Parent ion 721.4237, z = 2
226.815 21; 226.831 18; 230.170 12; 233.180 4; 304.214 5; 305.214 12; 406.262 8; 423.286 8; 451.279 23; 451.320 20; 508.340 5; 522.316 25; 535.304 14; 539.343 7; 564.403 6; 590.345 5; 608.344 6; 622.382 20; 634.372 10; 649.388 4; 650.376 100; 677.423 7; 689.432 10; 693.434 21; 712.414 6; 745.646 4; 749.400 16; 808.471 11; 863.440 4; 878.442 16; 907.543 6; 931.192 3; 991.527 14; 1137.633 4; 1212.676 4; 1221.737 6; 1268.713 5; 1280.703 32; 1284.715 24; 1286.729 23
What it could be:
#1 [+304.2071]-TEVDELK[+304.2071], probability 0.99
Molecular formula: C51[13C]14H110N10[15N]4O21
Calculated monoisotopic mass: 1440.8321 Da
Error: +0.5 ppm
Explained intensity: 25%
Bonds covered: 6 of 6
Protein: Putative Flp pilus-assembly TadG-like N-terminal domain-containing protein (Bd0148, Q6MRD9)
Precursor neutral mass: 1440.833 Da
Fragment annotation: 305.214 intact tag, 406.262 b1, 451.320 y1, 535.304 b2, 564.403 y2, 634.372 b3, 712.414 precursor-H2O++, 749.400 b4, 808.471 y4, 878.442 b5, 907.543 y5, 991.527 b6

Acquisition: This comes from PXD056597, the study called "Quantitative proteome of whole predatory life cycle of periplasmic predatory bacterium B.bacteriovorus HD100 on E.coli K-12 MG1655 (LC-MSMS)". Taxon: Bdellovibrio bacteriovorus HD100. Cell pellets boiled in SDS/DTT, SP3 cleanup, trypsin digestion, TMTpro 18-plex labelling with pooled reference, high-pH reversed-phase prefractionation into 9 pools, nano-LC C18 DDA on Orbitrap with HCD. Sample conditions: strain: HD100 and K-12 MG1655; material: cell pellet; genotype: wild type; medium: Ca/HEPES buffer. The peptides result from digestion with trypsin. Instrument for these spectra: Orbitrap Fusion Lumos.